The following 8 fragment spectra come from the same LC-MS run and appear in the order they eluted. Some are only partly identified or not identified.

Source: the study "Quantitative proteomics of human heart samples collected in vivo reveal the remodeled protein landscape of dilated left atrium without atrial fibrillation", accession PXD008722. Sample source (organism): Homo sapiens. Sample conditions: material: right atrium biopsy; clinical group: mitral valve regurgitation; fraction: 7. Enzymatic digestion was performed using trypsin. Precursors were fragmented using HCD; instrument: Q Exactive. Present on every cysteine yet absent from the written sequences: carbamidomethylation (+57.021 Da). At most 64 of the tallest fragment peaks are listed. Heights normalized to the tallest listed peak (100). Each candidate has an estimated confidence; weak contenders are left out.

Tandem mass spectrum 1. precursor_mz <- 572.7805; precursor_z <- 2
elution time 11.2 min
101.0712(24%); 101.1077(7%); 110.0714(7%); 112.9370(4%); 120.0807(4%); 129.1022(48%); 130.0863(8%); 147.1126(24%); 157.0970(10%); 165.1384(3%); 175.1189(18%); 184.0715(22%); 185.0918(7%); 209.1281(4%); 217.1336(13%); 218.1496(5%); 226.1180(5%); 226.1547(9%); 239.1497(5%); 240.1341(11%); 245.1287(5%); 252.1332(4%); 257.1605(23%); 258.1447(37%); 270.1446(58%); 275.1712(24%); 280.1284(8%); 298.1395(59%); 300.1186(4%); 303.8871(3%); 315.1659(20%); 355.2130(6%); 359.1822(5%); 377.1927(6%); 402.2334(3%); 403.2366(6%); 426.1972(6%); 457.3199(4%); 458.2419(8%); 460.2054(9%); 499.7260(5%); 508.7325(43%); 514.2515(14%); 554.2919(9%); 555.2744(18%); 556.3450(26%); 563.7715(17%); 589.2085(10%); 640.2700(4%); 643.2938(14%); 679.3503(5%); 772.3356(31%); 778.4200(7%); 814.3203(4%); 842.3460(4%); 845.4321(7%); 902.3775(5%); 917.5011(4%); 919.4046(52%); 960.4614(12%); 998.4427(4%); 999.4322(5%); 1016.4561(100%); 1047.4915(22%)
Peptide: KPFEEHW[+15.9949]R 90%
Modifications: oxidation on W7
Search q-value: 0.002
Neutral mass: 1143.546 Da
Peak annotations:
- y7, 1016.4561
- y6, 919.4046
- y7++, 508.7325
- y5, 772.3356
- y1, 175.1189
- prec-H2O++, 563.7715
- y3, 514.2515
- y4, 643.2938
- b2, 226.1547
- y6++, 460.2054
- imm(H), 110.0714
- a1, 101.1077
- b3-H2O, 355.2130
- y2, 377.1927
- y2-H2O, 359.1822
- y7-NH3, 999.4322
- y7-H2O++, 499.7260
- y6-NH3, 902.3775
- y7-H2O, 998.4427
- int(PFEEHW[+15.9949]), 842.3460
- imm(F), 120.0807
- int(PFEEH), 640.2700
- b2-NH3, 209.1281

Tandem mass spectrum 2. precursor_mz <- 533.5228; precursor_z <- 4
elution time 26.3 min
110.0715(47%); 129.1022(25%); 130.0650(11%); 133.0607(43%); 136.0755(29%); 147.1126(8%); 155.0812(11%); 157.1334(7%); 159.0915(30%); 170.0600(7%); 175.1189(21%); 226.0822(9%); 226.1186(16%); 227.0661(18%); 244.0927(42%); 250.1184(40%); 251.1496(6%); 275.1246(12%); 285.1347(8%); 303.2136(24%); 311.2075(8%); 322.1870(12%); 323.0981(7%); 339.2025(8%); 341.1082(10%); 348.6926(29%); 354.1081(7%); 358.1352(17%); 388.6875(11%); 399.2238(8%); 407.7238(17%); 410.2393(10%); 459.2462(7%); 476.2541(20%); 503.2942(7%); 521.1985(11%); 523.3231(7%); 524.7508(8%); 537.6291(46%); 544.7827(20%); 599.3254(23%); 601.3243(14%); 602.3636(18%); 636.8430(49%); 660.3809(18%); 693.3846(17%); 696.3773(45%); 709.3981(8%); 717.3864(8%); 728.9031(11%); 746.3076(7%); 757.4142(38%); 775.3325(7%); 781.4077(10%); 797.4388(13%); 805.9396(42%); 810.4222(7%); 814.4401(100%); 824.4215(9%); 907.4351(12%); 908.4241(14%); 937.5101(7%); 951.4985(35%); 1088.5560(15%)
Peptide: DQNYPGAIAIHHPN[+0.9840]VAEKR 99%
Modifications: deamidation on N14
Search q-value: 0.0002
Neutral mass: 2130.062 Da
Peak annotations:
- y7, 814.4401
- y11++, 636.8430
- imm(H), 110.0715
- y15+++, 537.6291
- b2, 244.0927
- y15++, 805.9396
- y14++, 757.4142
- y8, 951.4985
- imm(Y), 136.0755
- y2, 303.2136
- y1, 175.1189
- y9++, 544.7827
- y8++, 476.2541
- y5, 602.3636
- b2-NH3, 227.0661
- y7++, 407.7238
- b3, 358.1352
- y12++, 693.3846
- int(PGA), 226.1186
- y9, 1088.5560
- y10++, 601.3243
- int(AIH), 322.1870
- int(HH), 275.1246
- y13++, 728.9031
- b4, 521.1985
- int(PG), 155.0812
- b3-NH3, 341.1082
- int(PGAIA), 410.2393
- b2-H2O, 226.0822
- y6, 717.3864
- int(PGAI), 339.2025
- y4, 503.2942
- b7, 746.3076
- int(PGAIAI), 523.3231
- int(AIHH), 459.2462
- int(IH), 251.1496

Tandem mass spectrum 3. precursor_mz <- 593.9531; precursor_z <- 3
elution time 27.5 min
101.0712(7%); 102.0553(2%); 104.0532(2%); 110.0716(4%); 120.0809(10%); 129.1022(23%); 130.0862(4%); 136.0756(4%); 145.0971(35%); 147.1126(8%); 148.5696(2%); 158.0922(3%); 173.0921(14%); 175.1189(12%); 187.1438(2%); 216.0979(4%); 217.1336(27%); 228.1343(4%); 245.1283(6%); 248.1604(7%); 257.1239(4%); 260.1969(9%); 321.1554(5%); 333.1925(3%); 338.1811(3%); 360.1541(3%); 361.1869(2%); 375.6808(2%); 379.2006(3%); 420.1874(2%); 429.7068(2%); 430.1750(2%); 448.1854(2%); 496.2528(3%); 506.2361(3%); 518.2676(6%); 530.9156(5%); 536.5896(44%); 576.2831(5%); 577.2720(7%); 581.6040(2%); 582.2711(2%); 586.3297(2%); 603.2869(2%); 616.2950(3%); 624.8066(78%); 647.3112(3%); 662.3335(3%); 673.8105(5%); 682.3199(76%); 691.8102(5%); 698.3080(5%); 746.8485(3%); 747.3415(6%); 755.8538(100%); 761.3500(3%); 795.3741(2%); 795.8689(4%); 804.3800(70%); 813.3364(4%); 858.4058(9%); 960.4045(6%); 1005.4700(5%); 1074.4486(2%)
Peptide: TAPFDSRFPNQ[+0.9840]NQTR 90%; else TAPFDSRFPN[+0.9840]QNQTR 5%
Same sequence; the site is what is uncertain.
Modifications: deamidation on Q11
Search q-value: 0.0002
Neutral mass: 1778.837 Da
Peak annotations for the first candidate:
- y12++, 755.8538
- y10++, 624.8066
- y11++, 682.3199
- y13++, 804.3800
- y13+++, 536.5896
- a2, 145.0971
- int(PF-CO), 217.1336
- b2, 173.0921
- y1, 175.1189
- imm(F), 120.0809
- y7, 858.4058
- imm(Q), 101.0712
- y12-NH3++, 747.3415
- int(PF), 245.1283
- y4, 518.2676
- y11-NH3++, 673.8105
- y8, 1005.4700
- y13-NH3++, 795.8689
- int(PFD), 360.1541
- y1-NH3, 158.0922
- y5, 647.3112
- y6, 761.3500
- y12-H2O++, 746.8485
- int(FDSR), 506.2361
- y10-NH3++, 616.2950
- y13-H2O++, 795.3741
- int(PFDSR), 603.2869
- y7++, 429.7068

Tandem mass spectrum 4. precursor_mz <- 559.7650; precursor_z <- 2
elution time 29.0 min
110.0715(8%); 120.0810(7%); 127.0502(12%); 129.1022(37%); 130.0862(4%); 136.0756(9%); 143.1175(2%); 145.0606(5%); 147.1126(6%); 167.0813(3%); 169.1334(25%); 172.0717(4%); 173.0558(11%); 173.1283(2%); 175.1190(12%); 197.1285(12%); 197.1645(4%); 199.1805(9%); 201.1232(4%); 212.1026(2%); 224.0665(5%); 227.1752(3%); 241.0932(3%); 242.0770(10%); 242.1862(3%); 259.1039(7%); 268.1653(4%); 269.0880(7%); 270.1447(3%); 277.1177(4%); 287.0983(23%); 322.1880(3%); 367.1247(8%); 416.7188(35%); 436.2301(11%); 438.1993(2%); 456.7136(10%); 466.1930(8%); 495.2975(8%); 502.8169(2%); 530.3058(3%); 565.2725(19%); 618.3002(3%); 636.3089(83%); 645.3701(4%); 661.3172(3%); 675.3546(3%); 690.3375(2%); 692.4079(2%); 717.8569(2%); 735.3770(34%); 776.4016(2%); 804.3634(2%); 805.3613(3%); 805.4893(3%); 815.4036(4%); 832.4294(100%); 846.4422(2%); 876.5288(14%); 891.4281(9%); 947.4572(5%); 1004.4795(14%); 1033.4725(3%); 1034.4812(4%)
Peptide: NGN[+0.9840]PVAENFR 98%
Modifications: deamidation on N3
Neutral mass: 1117.515 Da
Peak annotations:
- y7, 832.4294
- y5, 636.3089
- y7++, 416.7188
- y6, 735.3770
- int(PV-CO), 169.1334
- b3, 287.0983
- y4, 565.2725
- y9, 1004.4795
- int(PV), 197.1285
- y1, 175.1190
- y3, 436.2301
- int(GN[+0.9840]), 173.0558
- b4-NH3, 367.1247
- b5-NH3, 466.1930
- a3, 259.1039
- b3-H2O, 269.0880
- imm(F), 120.0810
- y8, 947.4572
- int(GN[+0.9840]-CO), 145.0606
- b2, 172.0717
- y7-NH3, 815.4036
- int(PVA), 268.1653
- y2, 322.1880
- y5-H2O, 618.3002

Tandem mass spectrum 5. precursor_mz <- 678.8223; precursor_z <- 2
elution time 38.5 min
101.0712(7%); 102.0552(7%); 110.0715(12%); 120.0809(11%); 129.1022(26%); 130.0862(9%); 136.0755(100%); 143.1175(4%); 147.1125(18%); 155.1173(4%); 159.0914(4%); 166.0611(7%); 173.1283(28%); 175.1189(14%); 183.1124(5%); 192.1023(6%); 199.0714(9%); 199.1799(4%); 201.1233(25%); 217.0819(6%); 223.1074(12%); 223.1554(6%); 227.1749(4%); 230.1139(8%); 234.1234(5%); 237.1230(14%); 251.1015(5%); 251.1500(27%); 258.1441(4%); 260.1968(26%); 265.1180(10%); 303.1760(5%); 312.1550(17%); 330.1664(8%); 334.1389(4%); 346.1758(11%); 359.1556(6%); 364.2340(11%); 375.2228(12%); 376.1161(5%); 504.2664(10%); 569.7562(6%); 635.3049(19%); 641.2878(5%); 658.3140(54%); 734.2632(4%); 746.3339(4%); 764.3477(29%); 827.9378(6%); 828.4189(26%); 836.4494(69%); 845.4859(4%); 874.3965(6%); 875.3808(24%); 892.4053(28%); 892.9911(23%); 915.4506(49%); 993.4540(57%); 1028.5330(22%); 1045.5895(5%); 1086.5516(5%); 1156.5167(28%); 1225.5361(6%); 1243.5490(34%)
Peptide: LSYTQQ[+0.9840]MEDLK 98%
Modifications: deamidation on Q6
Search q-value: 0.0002
Neutral mass: 1355.630 Da
Peak annotations:
- imm(Y), 136.0755
- y8, 993.4540
- y10, 1243.5490
- y6, 764.3477
- y9, 1156.5167
- a2, 173.1283
- y7, 892.4053
- y2, 260.1968
- y1-H2O, 129.1022
- b2, 201.1233
- y7-NH3, 875.3808
- y5, 635.3049
- y1, 147.1125
- int(YT-CO), 237.1230
- y3, 375.2228
- int(SY-CO), 223.1074
- b3-H2O, 346.1758
- int(YT), 265.1180
- y4, 504.2664
- y1-NH3, 130.0862
- int(TQ), 230.1139
- imm(E), 102.0552
- imm(Q), 101.0712
- y7-H2O, 874.3965
- int(TQQ[+0.9840]), 359.1556
- y9-H2O++, 569.7562
- y10-H2O, 1225.5361
- int(SY), 251.1015
- b2-H2O, 183.1124
- int(MED), 376.1161
- y6-H2O, 746.3339

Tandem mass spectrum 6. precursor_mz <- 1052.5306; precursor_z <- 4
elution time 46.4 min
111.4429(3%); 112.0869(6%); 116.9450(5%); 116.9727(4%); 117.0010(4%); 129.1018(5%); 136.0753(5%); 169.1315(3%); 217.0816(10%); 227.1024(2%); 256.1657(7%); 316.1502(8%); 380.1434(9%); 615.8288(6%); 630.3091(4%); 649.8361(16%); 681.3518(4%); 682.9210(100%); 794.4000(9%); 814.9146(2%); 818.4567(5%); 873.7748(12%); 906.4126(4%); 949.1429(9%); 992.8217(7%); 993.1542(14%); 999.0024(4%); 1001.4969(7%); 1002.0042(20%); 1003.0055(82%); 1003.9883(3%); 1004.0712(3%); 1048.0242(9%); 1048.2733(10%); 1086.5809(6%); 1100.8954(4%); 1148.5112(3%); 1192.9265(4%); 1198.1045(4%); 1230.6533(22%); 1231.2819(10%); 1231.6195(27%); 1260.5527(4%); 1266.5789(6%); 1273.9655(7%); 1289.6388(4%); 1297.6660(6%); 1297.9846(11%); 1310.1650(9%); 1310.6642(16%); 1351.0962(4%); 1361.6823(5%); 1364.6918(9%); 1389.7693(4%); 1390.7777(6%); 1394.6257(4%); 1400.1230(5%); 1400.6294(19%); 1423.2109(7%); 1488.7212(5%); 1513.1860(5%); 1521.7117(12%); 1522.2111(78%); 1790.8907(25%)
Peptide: SEVAKDFEPERVVAAPQRPGTEPQPEMPDTVLQSETLK selected as M+1 90%
Modifications: none
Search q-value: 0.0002
Neutral mass: 4206.093 Da (M+1 peak)
Peak annotations:
- y33+++ isotope, 1231.6195
- y11, 1230.6533
- b24++ isotope, 1310.6642
- b27+++ isotope, 993.1542
- b24+++, 873.7748
- b2, 217.0816
- y33+++, 1231.2819
- prec-NH3++++ isotope, 1048.2733
- prec-NH3++++, 1048.0242
- b26+++, 949.1429
- b24++, 1310.1650
- y14++, 794.4000
- b3, 316.1502
- b26++, 1423.2109
- b27+++, 992.8217
- y34+++, 1273.9655
- y35+++, 1297.6660
- y11++, 615.8288
- imm(R-NH3), 112.0869
- y1-H2O, 129.1018
- b27++, 1488.7212
- y12, 1361.6823
- y7, 818.4567
- y12++, 681.3518
- b6, 630.3091
- y30+++, 1100.8954
- y32+++, 1192.9265
- b8, 906.4126
- y23++, 1289.6388
- b15++, 814.9146

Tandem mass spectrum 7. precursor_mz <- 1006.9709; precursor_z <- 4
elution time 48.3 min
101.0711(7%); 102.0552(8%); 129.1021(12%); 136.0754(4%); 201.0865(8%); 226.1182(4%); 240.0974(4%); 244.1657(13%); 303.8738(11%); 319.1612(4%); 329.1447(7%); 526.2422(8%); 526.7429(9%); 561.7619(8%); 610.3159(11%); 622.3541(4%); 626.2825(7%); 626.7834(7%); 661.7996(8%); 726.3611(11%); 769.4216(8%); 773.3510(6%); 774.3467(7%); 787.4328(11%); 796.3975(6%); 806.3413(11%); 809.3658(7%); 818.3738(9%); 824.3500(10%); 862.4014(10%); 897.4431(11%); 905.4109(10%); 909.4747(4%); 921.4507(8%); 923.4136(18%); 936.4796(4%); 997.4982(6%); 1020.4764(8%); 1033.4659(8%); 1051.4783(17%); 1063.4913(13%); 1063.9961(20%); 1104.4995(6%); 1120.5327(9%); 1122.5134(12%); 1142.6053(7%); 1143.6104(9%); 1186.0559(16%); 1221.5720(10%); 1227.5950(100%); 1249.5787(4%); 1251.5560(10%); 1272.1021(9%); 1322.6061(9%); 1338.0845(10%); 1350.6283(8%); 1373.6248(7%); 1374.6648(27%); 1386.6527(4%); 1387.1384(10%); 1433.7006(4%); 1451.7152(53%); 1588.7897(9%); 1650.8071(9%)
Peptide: EQSVHNEVQAEAGTTAMLSCEVAQPQTEVTWYKDGK selected as M+3 80%; else EQSVHNEVQAEAGTTAMLSCEVAQ[+0.9840]PQTEVTWYKDGK selected as M+2 10%
Deamidation and a 13C precursor both add about 1 Da.
Neutral mass: 4023.854 Da (M+3 peak)
Peak annotations for the first candidate:
- y12, 1451.7152
- y18++ isotope, 1063.9961
- b8, 923.4136
- b9, 1051.4783
- y18++, 1063.4913
- y1-H2O, 129.1021
- b10, 1122.5134
- y12++, 726.3611
- y7, 897.4431
- y5, 610.3159
- b7-H2O, 806.3413
- b8-H2O, 905.4109
- b7, 824.3500
- b11, 1251.5560
- b12, 1322.6061
- y14, 1650.8071
- b9++ isotope, 526.7429
- b9-H2O, 1033.4659
- b12++, 661.7996
- b10++, 561.7619
- y24++, 1350.6283
- a1, 102.0552
- int(AE), 201.0865
- b9++, 526.2422
- b11++ isotope, 626.7834
- b11++, 626.2825
- imm(Q), 101.0711
- int(QAE), 329.1447
- y6, 796.3975
- b10-H2O, 1104.4995
- y3, 319.1612
- imm(Y), 136.0754
- y12-H2O, 1433.7006
- b2-H2O, 240.0974
- int(QP), 226.1182

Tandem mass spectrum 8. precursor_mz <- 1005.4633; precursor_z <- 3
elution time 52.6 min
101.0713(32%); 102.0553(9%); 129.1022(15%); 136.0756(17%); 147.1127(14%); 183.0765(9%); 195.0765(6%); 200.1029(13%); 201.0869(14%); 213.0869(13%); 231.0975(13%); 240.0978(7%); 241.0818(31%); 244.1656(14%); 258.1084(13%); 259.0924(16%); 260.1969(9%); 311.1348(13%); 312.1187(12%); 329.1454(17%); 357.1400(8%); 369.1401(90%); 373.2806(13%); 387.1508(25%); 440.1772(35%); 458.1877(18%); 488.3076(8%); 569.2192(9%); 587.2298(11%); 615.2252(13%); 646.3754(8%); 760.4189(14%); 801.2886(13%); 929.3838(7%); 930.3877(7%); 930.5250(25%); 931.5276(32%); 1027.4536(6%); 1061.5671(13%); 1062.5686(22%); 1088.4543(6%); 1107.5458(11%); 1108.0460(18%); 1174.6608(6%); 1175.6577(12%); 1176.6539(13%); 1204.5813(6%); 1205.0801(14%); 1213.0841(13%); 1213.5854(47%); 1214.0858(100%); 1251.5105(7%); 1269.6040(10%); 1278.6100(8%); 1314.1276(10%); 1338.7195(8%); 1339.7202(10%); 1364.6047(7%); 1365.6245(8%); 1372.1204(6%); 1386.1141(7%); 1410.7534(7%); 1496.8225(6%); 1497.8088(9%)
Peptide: EEQAEPDGTEVADKAGYLM[+15.9949]GLN[+0.9840]SAEMLK selected as M+1 80%; else EEQAEPDGTEVADKAGYLM[+15.9949]GLNSAEMLK selected as M+2 5%; else something else 15%
Deamidation and a 13C precursor both add about 1 Da.
Neutral mass: 3013.368 Da (M+1 peak)
Peak annotations for the first candidate:
- b3-H2O, 369.1401
- b4-H2O, 440.1772
- imm(Q), 101.0713
- b2-H2O, 241.0818
- b3, 387.1508
- b4, 458.1877
- int(EQA), 329.1454
- imm(Y), 136.0756
- b2, 259.0924
- y1-H2O, 129.1022
- int(AE), 201.0869
- y1, 147.1127
- y23-H2O++, 1205.0801
- int(EQ), 258.1084
- a2, 231.0975
- int(QA), 200.1029
- int(EQA-H2O), 311.1348
- int(PD), 213.0869
- b5, 587.2298
- y2, 260.1969
- int(AE-H2O), 183.0765
- b5-H2O, 569.2192
- a1, 102.0553
- int(EQ-H2O), 240.0978